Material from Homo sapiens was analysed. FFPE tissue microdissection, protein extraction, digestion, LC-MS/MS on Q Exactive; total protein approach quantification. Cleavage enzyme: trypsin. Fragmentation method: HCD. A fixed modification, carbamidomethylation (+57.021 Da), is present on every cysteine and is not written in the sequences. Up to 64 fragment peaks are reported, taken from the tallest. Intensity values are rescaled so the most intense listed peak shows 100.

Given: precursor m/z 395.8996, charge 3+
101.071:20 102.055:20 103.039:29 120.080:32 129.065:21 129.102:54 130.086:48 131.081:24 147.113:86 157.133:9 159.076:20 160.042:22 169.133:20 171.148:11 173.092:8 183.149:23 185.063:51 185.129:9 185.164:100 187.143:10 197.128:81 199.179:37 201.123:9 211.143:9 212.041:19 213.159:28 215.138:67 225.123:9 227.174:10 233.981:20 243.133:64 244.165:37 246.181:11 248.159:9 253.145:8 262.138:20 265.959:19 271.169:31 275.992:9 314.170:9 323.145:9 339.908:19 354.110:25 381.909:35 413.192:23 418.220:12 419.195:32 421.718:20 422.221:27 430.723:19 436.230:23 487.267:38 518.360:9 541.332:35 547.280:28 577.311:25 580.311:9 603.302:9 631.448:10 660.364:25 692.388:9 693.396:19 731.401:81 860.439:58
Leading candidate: VLLEAIERDK
Estimated confidence: high, 99%
Monoisotopic mass: 1184.6765 Da | Precursor mass error: +0.4 ppm | Intensity explained: 37% | Cleavages seen: 7 of 9 | Species: Homo sapiens | Observed mass: 1184.677 Da
Peak labels:
| m/z | ion |
|---|---|
| 185.16 | a2 |
| 147.11 | y1 |
| 731.40 | y6 |
| 860.44 | y7 |
| 129.10 | y1-H2O |
| 130.09 | y1-NH3 |
| 487.27 | y8^2 |
| 547.28 | y4 |
| 213.16 | b2 |
| 660.36 | y5 |
| 102.06 | E immonium |
| 421.72 | y7-H2O^2 |
| 262.14 | y2 |
| 430.72 | y7^2 |
| 314.17 | int(LEA) |